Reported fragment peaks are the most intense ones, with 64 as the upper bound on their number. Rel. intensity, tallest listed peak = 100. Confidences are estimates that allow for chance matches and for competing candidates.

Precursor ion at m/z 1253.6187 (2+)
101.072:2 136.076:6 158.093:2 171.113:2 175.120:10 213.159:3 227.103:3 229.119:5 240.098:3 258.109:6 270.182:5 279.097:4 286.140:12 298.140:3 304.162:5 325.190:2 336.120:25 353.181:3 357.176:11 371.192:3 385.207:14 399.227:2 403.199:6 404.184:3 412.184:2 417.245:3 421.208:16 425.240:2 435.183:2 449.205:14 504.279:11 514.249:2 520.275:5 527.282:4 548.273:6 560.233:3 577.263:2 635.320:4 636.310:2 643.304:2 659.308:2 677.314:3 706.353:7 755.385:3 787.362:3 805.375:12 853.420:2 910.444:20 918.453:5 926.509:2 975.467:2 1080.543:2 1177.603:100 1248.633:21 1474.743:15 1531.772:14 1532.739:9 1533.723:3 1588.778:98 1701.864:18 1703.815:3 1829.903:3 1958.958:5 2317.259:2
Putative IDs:
  YDGLVEQIGGPEAPGIGFAMSIER | near certain, 99%
Calculated monoisotopic mass: 2505.2210 Da | Precursor mass error: +0.7 ppm | Bonds covered: 20 of 23 | Protein match: Histidine--tRNA ligase (hisS, O32039) | Location: 289-312 | Measured neutral mass: 2505.223 Da | Order taken from the database: Y1-D2, P11-E12, G15-I16
Marked peaks:
101.072 2 immonium Q
136.076 6 immonium Y
158.093 2 y1-NH3
171.113 2 internal GL
175.120 10 y1
213.159 3 internal LV
227.103 3 internal PE
229.119 5 internal VE
240.098 3 internal EQ-H2O
258.109 6 internal EQ
270.182 5 internal GLV
279.097 4 b2
286.140 12 internal DGL
298.140 3 internal PEA
304.162 5 y2
325.190 2 internal IGGP
336.120 25 b3
353.181 3 internal EQI-H2O
357.176 11 internal VEQ
371.192 3 internal EQI
385.207 14 internal DGLV
399.227 2 internal GLVE
403.199 6 internal AMSI
404.184 3 n/a
412.184 2 n/a
417.245 3 y3
421.208 16 a4
425.240 2 n/a
435.183 2 n/a
449.205 14 b4
504.279 11 y4
514.249 2 n/a
520.275 5 a5
527.282 4 n/a
548.273 6 b5
560.233 3 n/a
577.263 2 n/a
635.320 4 y5
636.310 2 n/a
643.304 2 n/a
659.308 2 b6-H2O
677.314 3 b6
706.353 7 y6
755.385 3 n/a
787.362 3 b7-H2O
805.375 12 b7
853.420 2 y7
910.444 20 y8
918.453 5 b8
926.509 2 n/a
975.467 2 b9
1080.543 2 y10
1177.603 100 y11
1248.633 21 y12
1474.743 15 y14
1531.772 14 y15
1532.739 9 n/a
1533.723 3 n/a
1588.778 98 y16
1701.864 18 y17
1703.815 3 n/a
1829.903 3 y18
1958.958 5 y19
2317.259 2 n/a

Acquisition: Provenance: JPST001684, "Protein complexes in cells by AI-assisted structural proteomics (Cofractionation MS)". Organism of origin: Bacillus subtilis subsp. subtilis str. 168. Recorded for this sample: strain: 168. Cleaved with trypsin. The mass spectrometer used for acquisition was Q Exactive.